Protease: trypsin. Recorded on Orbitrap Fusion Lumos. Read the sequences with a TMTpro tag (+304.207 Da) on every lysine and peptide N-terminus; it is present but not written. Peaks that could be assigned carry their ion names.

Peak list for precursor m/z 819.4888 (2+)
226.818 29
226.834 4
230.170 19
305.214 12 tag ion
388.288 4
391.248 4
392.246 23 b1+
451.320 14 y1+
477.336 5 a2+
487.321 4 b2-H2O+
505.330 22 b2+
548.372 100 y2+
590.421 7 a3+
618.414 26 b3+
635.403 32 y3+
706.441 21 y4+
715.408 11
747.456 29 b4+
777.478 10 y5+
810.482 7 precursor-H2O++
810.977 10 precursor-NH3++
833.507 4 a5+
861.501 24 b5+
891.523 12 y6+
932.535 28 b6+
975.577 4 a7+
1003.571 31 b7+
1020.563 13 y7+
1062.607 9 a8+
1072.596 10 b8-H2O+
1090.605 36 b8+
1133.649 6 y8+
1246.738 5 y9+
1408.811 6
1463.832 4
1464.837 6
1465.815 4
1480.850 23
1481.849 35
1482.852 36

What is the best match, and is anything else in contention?
* SLLENAASPK 0.99

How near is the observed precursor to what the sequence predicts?
The theoretical m/z is 819.4895, which gives an error of -0.9 ppm.

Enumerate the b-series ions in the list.
b1, b2, b3, b4, b5, b6, b7 and b8.

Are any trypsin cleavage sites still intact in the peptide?
The peptide contains none.

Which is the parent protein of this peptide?
Biopolymer transporter ExbD (Bd0418, Q6MQP2), residues 4 to 13.